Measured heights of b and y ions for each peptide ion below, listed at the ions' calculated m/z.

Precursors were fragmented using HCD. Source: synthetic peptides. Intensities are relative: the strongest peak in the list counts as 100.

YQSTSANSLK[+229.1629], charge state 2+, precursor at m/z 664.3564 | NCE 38
    [292.129,76.0] b2
    [376.276,100.0] y1
    [379.161,16.0] b3
    [489.360,52.0] y2
    [576.392,60.0] y3
    [690.435,72.0] y4
    [761.472,43.0] y5
    [848.504,62.0] y6
    [949.552,24.0] y7
    [1036.584,65.0] y8

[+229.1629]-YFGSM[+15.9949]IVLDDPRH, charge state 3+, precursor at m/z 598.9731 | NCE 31
    [156.077,5.0] y1
    [205.119,2.0] y3(2+)
    [262.632,1.0] y4(2+)
    [320.146,1.0] y5(2+)
    [376.688,5.0] y6(2+)
    [393.234,2.0] b1
    [409.231,100.0] y3
    [426.222,2.0] y7(2+)
    [524.258,4.0] y4
    [540.302,3.0] b2
    [597.323,9.0] b3
    [639.284,12.0] y5
    [684.355,12.0] b4
    [752.369,30.0] y6
    [820.421,1.0] b12(2+)
    [831.391,46.0] b5
    [851.437,16.0] y7
    [944.475,22.0] b6
    [964.521,4.0] y8
    [1043.543,4.0] b7

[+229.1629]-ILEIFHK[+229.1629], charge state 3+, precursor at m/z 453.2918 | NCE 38
    [257.171,100.0] y2(2+)
    [330.705,14.0] y3(2+)
    [343.254,22.0] b1
    [376.276,77.0] y1
    [387.247,2.0] y4(2+)
    [456.338,23.0] b2
    [508.311,1.0] y6(2+)
    [513.335,39.0] y2
    [585.381,67.0] b3
    [660.403,9.0] y3
    [698.465,20.0] b4
    [845.533,5.0] b5

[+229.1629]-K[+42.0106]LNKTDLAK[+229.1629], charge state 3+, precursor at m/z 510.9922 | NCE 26
    [376.276,55.0] y1
    [378.252,54.0] b4(2+)
    [428.776,22.0] b5(2+)
    [447.313,100.0] y2
    [486.290,82.0] b6(2+)
    [542.832,20.0] b7(2+)
    [560.397,69.0] y3
    [578.350,8.0] b8(2+)
    [675.424,44.0] y4
    [776.472,36.0] y5
    [971.572,2.0] b6

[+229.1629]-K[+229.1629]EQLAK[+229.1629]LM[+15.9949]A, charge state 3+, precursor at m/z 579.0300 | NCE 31
    [237.090,7.5] y2
    [294.218,20.9] b1(2+)
    [350.174,6.0] y3
    [358.739,100.0] b2(2+)
    [422.768,73.1] b3(2+)
    [479.310,62.7] b4(2+)
    [514.829,47.8] b5(2+)
    [693.458,23.9] b6(2+)
    [707.432,13.4] y4
    [750.000,11.9] b7(2+)
    [778.469,28.4] y5
    [844.529,6.0] b3
    [891.553,10.5] y6
    [1019.612,14.9] y7

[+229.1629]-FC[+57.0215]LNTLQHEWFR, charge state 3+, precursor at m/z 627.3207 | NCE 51
    [175.119,38.0] y1
    [322.187,9.0] y2
    [377.239,61.0] b1
    [387.688,1.0] y5(2+)
    [508.267,22.0] y3
    [537.269,100.0] b2
    [637.309,13.0] y4
    [650.353,26.0] b3
    [764.396,36.0] b4
    [774.368,7.0] y5
    [865.444,6.0] b5
    [902.427,2.0] y6
    [1015.511,1.0] y7

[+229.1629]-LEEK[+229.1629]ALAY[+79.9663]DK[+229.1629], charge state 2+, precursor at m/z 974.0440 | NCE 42
    [343.254,31.0] b1
    [376.276,100.0] y1
    [472.297,30.0] b2
    [491.303,11.0] y2
    [515.321,3.0] b5(2+)
    [571.863,4.0] b6(2+)
    [601.339,19.0] b3
    [607.381,3.0] b7(2+)
    [673.878,2.0] y7(2+)
    [734.332,5.0] y3
    [805.369,9.0] y4
    [918.453,5.0] y5
    [958.597,22.0] b4
    [989.491,4.0] y6
    [1029.635,18.0] b5
    [1142.719,9.0] b6
    [1213.756,5.0] b7

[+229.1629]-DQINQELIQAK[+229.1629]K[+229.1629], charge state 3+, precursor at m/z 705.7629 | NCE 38
    [345.197,88.9] b1
    [367.270,11.1] y2(2+)
    [376.276,77.8] y1
    [402.789,25.9] y3(2+)
    [466.818,59.3] y4(2+)
    [473.256,100.0] b2
    [523.360,40.7] y5(2+)
    [579.902,40.7] y6(2+)
    [586.340,77.8] b3
    [644.424,25.9] y7(2+)
    [708.453,14.8] y8(2+)
    [733.534,40.7] y2
    [765.474,40.7] y9(2+)
    [804.571,59.3] y3
    [822.016,18.5] y10(2+)
    [828.441,40.7] b5
    [870.506,25.9] b11(2+)
    [886.046,22.2] y11(2+)
    [932.629,70.4] y4
    [957.484,88.9] b6
    [1045.713,40.7] y5
    [1070.568,51.9] b7
    [1158.797,22.2] y6
    [1183.652,22.2] b8
    [1287.840,7.4] y7
    [1311.711,11.1] b9

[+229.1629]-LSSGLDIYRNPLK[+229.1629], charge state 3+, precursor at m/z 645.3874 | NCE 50
    [293.710,1.0] y3(2+)
    [343.254,37.0] b1
    [376.276,61.0] y1
    [428.782,1.0] y5(2+)
    [430.286,30.0] b2
    [489.360,18.0] y2
    [517.318,14.0] b3
    [566.856,5.0] y7(2+)
    [574.340,44.0] b4
    [586.413,38.0] y3
    [617.853,1.0] b9(2+)
    [687.424,15.0] b5
    [700.456,9.0] y4
    [802.451,100.0] b6
    [915.535,9.0] b7
    [1078.598,3.0] b8
    [1132.704,2.0] y7
    [1348.742,1.0] b10

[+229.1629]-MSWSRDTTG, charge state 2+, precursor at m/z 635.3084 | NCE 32
    [177.087,23.0] y2
    [278.135,3.0] y3
    [361.211,35.0] b1
    [439.231,29.0] b5(2+)
    [448.243,63.0] b2
    [496.745,100.0] b6(2+)
    [547.269,20.0] b7(2+)
    [549.263,4.0] y5
    [597.792,28.0] b8(2+)
    [634.322,21.0] b3
    [636.295,30.0] y6
    [721.354,12.0] b4
    [822.374,9.0] y7
    [909.406,28.0] y8

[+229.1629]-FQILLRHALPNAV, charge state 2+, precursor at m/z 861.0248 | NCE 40
    [377.239,76.0] b1
    [400.219,48.0] y4
    [500.829,32.0] b6(2+)
    [505.297,95.0] b2
    [569.358,40.0] b7(2+)
    [604.877,70.0] b8(2+)
    [618.381,82.0] b3
    [661.419,33.0] b9(2+)
    [721.399,16.0] y7
    [731.465,100.0] b4
    [766.967,41.0] b11(2+)
    [844.549,57.0] b5
    [877.500,20.0] y8
    [990.584,19.0] y9
    [1000.651,18.0] b6
    [1103.668,19.0] y10
    [1137.709,15.0] b7
    [1216.752,17.0] y11
    [1321.831,17.0] b9
    [1344.811,24.0] y12

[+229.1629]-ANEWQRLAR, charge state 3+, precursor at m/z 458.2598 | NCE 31
    [175.119,38.0] y1
    [246.156,10.0] y2
    [258.174,4.0] y4(2+)
    [301.207,7.0] b1
    [322.204,3.0] y5(2+)
    [359.240,21.0] y3
    [415.250,100.0] b2
    [479.764,2.0] y7(2+)
    [507.770,22.0] b6(2+)
    [536.786,8.0] y8(2+)
    [544.293,88.0] b3
    [564.312,11.0] b7(2+)
    [599.830,35.0] b8(2+)
    [730.372,14.0] b4
    [858.431,3.0] b5

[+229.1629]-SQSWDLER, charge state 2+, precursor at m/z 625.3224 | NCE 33
    [175.119,67.0] y1
    [304.162,5.0] y2
    [317.202,9.0] b1
    [417.246,87.0] y3
    [445.261,12.0] b2
    [532.293,18.0] b3
    [718.372,13.0] b4
    [805.384,6.0] y6
    [833.399,100.0] b5
    [933.442,5.0] y7
    [946.483,19.0] b6
    [1075.526,23.0] b7